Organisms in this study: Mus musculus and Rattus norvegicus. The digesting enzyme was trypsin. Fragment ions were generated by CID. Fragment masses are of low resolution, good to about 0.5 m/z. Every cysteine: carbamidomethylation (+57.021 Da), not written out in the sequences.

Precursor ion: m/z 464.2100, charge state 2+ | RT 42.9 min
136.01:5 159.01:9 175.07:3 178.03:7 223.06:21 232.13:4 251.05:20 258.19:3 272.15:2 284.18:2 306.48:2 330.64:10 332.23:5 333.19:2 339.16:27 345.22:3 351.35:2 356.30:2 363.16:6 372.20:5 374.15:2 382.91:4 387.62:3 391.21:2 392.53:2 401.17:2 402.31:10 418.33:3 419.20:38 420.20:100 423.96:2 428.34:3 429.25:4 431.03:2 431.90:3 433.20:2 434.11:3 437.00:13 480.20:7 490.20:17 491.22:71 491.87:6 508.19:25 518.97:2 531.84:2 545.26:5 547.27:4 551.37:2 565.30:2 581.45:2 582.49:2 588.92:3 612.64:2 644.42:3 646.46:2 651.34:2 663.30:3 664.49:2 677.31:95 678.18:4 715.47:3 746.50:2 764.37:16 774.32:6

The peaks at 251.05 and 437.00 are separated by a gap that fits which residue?
Peak-to-peak difference 185.95; matches tryptophan (W), residue mass 186.08.

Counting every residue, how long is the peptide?
8 residues in total.

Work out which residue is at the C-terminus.
Arginine (R).

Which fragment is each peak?
y1 +R at 175.07; y2 +G at 232.13; y3 +M at 363.16; y4 +G at 420.20; y5 +A at 491.22; y6 +W at 677.31; y6²⁺ at 339.16; y7 +S at 764.37; b2 +YS at 251.05; b3 +W at 437.00; b4 +A at 508.19; b5 +G at 565.30; b3-H2O at 419.20; b4-H2O at 490.20; b5-H2O at 547.27; a2 at 223.06; a4 at 480.20; imm. W at 159.01

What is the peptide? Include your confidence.
YSWAGMGR
Confidence: 0.99